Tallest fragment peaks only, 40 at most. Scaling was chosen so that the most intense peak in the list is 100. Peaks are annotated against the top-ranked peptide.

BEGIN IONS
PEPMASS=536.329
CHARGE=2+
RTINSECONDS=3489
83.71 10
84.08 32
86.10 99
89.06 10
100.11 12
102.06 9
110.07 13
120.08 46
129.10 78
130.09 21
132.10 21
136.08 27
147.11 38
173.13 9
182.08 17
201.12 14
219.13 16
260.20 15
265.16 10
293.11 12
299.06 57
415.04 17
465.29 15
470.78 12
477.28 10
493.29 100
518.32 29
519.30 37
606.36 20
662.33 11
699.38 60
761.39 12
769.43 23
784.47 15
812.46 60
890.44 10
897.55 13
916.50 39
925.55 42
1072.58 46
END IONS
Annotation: y1 = 147.11, y2 = 260.20, b6 = 699.38, b7 = 812.46, b8 = 925.55, y1-18 = 129.10, y1-17 = 130.09, a7 = 784.47, a8 = 897.55, imm(K-17) = 84.08, imm(L/I) = 86.10, imm(E) = 102.06
Sequences that fit:
#1 ATRLQELLK [very likely, 90%]
Molecular formula: C47H86N14O14
Calculated mass: 1070.6448 Da
Matched intensity: 42%
Backbone bonds with an ion: 3 of 8
Protein match: Ribosome-binding protein 1 (RRBP1, Q9P2E9)
Protein positions: 1367-1375
Protein's organism: Homo sapiens
Observed mass: 1070.643 Da
Residues the ladder does not order: A1-E6

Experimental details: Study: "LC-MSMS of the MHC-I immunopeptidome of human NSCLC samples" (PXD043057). The sample originates from Homo sapiens. Conditions of this sample: material: lung tumor tissue; clinical group: non-small cell lung carcinoma; extract: MHC class I immunoprecipitation (W6/32), eluted peptides. No protease step here; the peptides were measured undigested. Measurements were performed with orbitrap as the instrument.